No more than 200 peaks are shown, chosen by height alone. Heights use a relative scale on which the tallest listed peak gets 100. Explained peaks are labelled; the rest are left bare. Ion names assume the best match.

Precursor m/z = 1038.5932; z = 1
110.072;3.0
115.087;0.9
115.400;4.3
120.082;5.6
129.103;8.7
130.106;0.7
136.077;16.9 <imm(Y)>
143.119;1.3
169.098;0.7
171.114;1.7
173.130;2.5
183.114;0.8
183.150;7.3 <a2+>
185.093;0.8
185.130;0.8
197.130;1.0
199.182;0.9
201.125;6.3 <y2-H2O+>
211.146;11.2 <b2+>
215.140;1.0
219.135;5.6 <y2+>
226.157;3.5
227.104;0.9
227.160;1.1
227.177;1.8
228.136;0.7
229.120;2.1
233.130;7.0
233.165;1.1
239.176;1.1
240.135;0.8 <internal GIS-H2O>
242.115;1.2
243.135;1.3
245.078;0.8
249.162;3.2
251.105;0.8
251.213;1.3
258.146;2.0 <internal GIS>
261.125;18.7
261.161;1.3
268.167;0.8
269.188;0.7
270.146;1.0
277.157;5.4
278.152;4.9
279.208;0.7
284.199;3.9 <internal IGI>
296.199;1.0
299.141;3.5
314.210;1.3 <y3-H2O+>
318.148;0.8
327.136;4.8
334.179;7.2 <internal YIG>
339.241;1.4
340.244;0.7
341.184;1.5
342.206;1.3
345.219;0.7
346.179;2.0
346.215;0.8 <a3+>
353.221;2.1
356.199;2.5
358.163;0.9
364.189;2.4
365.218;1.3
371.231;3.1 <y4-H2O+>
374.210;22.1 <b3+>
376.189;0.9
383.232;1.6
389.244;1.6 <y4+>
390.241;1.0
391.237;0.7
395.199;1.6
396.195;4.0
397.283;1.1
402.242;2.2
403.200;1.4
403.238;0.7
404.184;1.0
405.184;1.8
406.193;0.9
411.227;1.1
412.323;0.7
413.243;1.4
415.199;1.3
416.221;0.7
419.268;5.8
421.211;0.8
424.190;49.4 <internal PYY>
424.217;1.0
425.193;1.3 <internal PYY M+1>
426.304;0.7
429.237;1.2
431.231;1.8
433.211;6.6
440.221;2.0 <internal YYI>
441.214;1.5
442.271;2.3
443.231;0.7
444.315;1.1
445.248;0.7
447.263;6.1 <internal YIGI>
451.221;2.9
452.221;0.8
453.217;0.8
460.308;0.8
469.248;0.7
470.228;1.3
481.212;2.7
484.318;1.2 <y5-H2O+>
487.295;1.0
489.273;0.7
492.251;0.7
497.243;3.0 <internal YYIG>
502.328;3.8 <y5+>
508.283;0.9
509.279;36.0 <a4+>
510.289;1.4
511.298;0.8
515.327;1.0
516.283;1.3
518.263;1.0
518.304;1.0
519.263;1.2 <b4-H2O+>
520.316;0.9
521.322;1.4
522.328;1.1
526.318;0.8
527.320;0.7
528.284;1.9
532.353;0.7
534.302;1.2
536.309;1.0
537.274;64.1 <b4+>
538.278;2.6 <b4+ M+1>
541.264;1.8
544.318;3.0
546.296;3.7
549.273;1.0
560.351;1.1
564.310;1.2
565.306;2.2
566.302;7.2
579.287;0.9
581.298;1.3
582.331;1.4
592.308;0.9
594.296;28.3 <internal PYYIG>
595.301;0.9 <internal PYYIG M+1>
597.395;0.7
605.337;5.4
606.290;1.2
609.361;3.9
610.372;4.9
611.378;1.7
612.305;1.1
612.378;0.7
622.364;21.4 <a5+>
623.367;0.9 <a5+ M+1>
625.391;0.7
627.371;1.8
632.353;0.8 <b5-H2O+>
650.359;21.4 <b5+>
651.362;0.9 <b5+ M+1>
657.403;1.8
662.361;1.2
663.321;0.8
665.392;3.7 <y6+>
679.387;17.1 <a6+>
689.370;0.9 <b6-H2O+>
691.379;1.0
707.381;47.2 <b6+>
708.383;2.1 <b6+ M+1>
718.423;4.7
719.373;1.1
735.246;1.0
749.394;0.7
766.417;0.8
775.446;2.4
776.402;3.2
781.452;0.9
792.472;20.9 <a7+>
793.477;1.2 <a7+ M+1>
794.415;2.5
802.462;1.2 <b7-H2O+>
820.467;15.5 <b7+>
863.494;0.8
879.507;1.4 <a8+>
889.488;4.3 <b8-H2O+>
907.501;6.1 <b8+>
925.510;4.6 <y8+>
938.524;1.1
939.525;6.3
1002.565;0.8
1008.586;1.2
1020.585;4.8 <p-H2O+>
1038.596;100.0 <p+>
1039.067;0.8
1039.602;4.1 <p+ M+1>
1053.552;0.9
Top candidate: LPYYIGISI
Confidence: 0.99
Molecular formula: C52H79N9O13
Theoretical neutral mass: 1037.5797 Da
Mass error: +6.0 ppm
Explained intensity: 67%
Bonds covered: 8 of 8
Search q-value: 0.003
Order not fixed by the main ion series: none

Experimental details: The sample was sourced from Homo sapiens. Conditions of this sample: strain: Karpas-1106P; material: cells (cell line); health: primary mediastinal large B-cell lymphoma; extract: HLA class-I bound peptides (W6/32 immunopurification). These are peptides measured without any protease digest. Peptides were fragmented with HCD and the spectra were recorded on Q Exactive.